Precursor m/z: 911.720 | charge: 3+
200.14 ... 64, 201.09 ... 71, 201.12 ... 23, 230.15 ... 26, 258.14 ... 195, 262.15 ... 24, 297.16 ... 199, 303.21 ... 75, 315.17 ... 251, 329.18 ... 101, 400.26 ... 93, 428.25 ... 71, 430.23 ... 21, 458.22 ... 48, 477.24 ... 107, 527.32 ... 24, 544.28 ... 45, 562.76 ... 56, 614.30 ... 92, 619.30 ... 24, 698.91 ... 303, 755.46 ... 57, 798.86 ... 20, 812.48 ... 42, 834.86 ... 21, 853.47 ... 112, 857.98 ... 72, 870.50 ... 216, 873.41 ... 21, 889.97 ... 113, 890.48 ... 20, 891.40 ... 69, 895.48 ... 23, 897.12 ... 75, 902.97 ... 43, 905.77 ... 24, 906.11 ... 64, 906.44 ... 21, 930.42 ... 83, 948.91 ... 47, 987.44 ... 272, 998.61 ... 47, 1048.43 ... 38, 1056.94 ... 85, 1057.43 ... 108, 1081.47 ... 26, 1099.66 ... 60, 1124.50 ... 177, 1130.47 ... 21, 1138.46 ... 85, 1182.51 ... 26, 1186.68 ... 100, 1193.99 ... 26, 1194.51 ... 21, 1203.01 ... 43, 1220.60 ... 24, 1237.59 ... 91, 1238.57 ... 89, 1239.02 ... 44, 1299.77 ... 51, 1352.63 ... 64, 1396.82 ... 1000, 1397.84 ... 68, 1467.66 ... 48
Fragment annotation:
262.15 → y2 +SR
477.24 → y4 +SQ
614.30 → y5 +H
873.41 → y7 +MQ
930.42 → y8 +G
987.44 → y9 +G
1124.50 → y10 +H
562.76 → y10 2+
1237.59 → y11 +L
619.30 → y11 2+
1352.63 → y12 +D
1467.66 → y13 +D
798.86 → y14 2+ +E
891.40 → y16 2+ +NA
948.91 → y17 2+ +D
1056.94 → y19 2+ +SE
1138.46 → y20 2+ +Y
1203.01 → y21 2+ +E
258.14 → b3 +SGI
329.18 → b4 +A
458.22 → b5 +E
1193.99 → y21-H2O 2+
1048.43 → b10-H2O
230.15 → a3
430.23 → a5
Call: SGIAEYSEDNAEDDLHGGMQHSQSR 99%
Modified residues: none
Formula: C109H165N35O46S
Calculated mass: 2732.1369 Da
Matched intensity: 33%
Bonds covered: 17 of 24
Source protein: Uncharacterized protein (DPMN_117771, A0A9D4JPL9)
Neutral mass: 2732.138 Da
Residues the ladder does not order: S1-I3, S7-E8, N10-A11, M19-Q20, S22-Q23, S24-R25

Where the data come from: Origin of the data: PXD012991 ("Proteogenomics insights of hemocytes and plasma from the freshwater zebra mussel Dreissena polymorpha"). Organism(s): Dreissena polymorpha. Proteins were digested with trypsin. Run on Q Exactive.